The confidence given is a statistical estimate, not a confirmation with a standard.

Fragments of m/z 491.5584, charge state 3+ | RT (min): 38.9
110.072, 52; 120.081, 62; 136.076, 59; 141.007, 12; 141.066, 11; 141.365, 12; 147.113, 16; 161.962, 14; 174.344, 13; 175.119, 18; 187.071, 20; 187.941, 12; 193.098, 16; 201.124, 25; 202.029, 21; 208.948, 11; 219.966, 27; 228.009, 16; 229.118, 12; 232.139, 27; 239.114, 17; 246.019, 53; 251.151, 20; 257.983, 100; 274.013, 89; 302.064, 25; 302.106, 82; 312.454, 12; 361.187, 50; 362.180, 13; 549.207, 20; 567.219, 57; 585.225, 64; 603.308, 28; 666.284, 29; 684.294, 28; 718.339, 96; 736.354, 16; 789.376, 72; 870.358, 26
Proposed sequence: THGDSSVADIEEGR (99%)
Elemental formula: C58H93N19O26
Precursor error: -0.4 ppm
Bond coverage: 8 of 13
Order not fixed by the main ion series: T1-H2, G3-S6, I10-E11
Annotation: y(1) 175.119, y(2) 232.139, y(3) 361.187, y(5) 603.308, y(6) 718.339, y(7) 789.376, b(2) 239.114, b(6) 585.225, b(7) 684.294, b(9) 870.358, b(6)-H2O 567.219, b(7)-H2O 666.284, int. AD 187.071, int. DI-CO 201.124, int. DI 229.118, Imm-H 110.072

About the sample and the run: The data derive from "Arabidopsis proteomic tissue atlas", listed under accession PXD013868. Organism of origin: Arabidopsis thaliana. Proteins were subjected to digestion with trypsin. Instrument used: Q Exactive HF. Fragmentation used: HCD.